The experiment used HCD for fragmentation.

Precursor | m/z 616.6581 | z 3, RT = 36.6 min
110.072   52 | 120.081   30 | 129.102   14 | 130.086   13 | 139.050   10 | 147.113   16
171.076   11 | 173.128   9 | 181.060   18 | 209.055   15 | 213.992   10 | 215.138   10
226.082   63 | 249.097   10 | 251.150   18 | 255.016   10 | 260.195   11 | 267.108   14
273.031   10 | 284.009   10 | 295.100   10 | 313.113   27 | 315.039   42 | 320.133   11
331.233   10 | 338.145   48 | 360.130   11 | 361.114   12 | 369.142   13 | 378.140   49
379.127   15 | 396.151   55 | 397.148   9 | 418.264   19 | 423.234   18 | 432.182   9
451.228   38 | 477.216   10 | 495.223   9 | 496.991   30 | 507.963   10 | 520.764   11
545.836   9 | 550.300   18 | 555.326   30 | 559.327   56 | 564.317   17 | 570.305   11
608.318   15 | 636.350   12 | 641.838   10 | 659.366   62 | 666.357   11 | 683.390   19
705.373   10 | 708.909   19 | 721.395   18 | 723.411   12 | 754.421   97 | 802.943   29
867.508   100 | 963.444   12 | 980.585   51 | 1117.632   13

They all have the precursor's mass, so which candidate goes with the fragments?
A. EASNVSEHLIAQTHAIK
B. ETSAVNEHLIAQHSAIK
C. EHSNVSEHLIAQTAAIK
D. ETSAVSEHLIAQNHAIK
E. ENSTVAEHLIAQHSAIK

Answer: E, ENSTVAEHLIAQHSAIK. Match counts for b and y ions: 3 for A, 11 for B, 4 for C, 3 for D and 14 for E.

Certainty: 0.99
Annotation:
110.072: imm. H
129.102: y1-H2O
130.086: y1-NH3
147.113: y1
226.082: b2-H2O
249.097: int. EH-H2O
251.150: int. HL
260.195: y2
267.108: int. EH
313.113: b3-H2O
320.133: int. AEH-H2O
331.233: y3
338.145: int. AEH
418.264: y4
451.228: int. AEHL
555.326: y5
559.327: y10++
659.366: y12++
666.357: y6-NH3
683.390: y6
708.909: y13++
754.421: y7
802.943: y15++
867.508: y8
963.444: b9-H2O
980.585: y9
1117.632: y10